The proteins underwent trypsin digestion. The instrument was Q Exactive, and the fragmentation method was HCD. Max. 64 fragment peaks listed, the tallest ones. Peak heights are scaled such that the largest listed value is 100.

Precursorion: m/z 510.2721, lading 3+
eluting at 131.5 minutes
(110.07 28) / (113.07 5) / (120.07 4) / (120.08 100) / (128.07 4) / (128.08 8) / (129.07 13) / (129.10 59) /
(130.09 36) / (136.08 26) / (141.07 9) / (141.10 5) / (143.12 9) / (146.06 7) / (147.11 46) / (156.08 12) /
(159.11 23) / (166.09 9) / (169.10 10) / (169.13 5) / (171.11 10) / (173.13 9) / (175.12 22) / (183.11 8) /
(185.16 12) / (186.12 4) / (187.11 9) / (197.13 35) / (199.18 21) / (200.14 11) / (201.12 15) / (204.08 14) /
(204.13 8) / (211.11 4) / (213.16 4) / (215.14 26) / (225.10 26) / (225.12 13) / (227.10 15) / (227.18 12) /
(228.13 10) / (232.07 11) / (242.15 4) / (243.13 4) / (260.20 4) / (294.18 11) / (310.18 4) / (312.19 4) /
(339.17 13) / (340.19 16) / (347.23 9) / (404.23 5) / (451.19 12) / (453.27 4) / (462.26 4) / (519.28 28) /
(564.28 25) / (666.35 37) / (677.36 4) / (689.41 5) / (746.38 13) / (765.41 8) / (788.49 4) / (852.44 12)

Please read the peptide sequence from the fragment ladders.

Precursor neutral mass is 1527.794 Da (m/z 510.2721, charge state 3+).

y ions read from the C-terminal end; the starting point is water plus a proton (19.018):
y1 147.11: +128.09 = K
y2 260.20: +113.09 = L/I
y3 347.23: +87.03 = S
y4 462.26: +115.03 = D
y5 519.28: +57.02 = G
y6 666.35: +147.07 = F
y7 765.41: +99.06 = V
y8 852.44: +87.03 = S
From the final y ion to the full peptide (MH+): 676.36 = a gap of unknown composition

Beginning at a proton (1.007), read the b ions from the N-terminus:
b2 225.10: +224.09 = possibly H + S (order not shown)
b4 451.19: +226.09 = possibly E + P (order not shown)
b5 564.28: +113.09 = L/I
b6 677.36: +113.08 = L/I

Combined: <224.09><226.09>LLSVFGDSLK. These steps give only the mass of each gap. Each L may be isoleucine.

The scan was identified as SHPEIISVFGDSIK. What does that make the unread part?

SH accounts for the 224.09 gap (calc. 224.091).
PE accounts for the 226.09 gap (calc. 226.095).
Peptide mass: 1527.793 Da (calculated).

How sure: confident, 99%
Marked peaks:
110.07  imm(H)
120.08  imm(F)
129.10  y1-18
130.09  y1-17
147.11  y1
159.11  SV-28 internal
169.10  SV-18 internal
173.13  IS-28 internal
183.11  IS-18 internal
187.11  SV internal
199.18  II-28 internal
201.12  IS internal
215.14  EI-28 internal
225.10  b2
225.12  EI-18 internal
227.10  PE internal
227.18  II internal
243.13  EI internal
260.20  y2
340.19  PEI internal
347.23  y3
451.19  b4
453.27  PEII internal
462.26  y4
519.28  y5
564.28  b5
666.35  y6
677.36  b6
746.38  b7-18
765.41  y7
852.44  y8